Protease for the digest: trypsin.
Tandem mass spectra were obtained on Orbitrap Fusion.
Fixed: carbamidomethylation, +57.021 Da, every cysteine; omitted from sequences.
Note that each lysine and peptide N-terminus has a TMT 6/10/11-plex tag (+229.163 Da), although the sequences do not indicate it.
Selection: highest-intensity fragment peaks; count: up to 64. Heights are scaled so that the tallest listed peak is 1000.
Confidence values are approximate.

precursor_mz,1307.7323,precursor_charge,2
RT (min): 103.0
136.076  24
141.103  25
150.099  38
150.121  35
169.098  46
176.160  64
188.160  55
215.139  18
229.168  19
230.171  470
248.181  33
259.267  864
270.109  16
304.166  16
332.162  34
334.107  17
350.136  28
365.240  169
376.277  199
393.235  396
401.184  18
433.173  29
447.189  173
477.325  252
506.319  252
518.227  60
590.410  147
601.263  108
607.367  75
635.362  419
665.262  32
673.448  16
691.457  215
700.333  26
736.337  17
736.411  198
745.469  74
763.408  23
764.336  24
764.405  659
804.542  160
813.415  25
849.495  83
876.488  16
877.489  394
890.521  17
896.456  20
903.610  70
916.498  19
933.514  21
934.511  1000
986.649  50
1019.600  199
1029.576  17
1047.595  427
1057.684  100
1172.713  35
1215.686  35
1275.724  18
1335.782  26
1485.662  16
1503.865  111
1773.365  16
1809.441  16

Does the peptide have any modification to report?
Yes. Present: oxidation on M13.

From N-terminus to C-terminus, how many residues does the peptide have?
A total of 19 residues.

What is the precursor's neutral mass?
A neutral mass of 2613.450 Da follows from (m/z − 1.00728) × 2.

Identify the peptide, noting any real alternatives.
YIEELGLPAYDAM[+15.9949]VLTLTK (99%)

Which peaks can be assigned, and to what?
136.08 [immonium Y], 141.10 [int PA-CO], 169.10 [int PA], 215.14 [int LT], 230.17 [whole tag], 332.16 [int PAY], 334.11 [int DAM[+15.9949]], 350.14 [int AYD], 365.24 [a1+], 376.28 [y1+], 393.24 [b1+], 433.17 [int DAM[+15.9949]V], 447.19 [int PAYD], 477.33 [y2+], 506.32 [b2+], 518.23 [int PAYDA], 590.41 [y3+], 607.37 [a3+], 635.36 [b3+], 665.26 [int PAYDAM[+15.9949]], 673.45 [y4-H2O+], 691.46 [y4+], 736.41 [a4+], 764.41 [b4+], 804.54 [y5+], 849.50 [a5+], 877.49 [b5+], 903.61 [y6+], 916.50 [b6-H2O+], 934.51 [b6+], 986.65 [y7-CH4SO+], 1019.60 [a7+], 1029.58 [b7-H2O+], 1047.60 [b7+], 1057.68 [y8-CH4SO+], 1172.71 [y9-CH4SO+], 1215.69 [b9+], 1275.72 [prec-CH4SO++], 1335.78 [y10-CH4SO+], 1503.87 [y12-CH4SO+]

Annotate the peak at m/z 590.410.
m/z 590.410, ion y3+, the last 3 residues (LTK), charge 1+.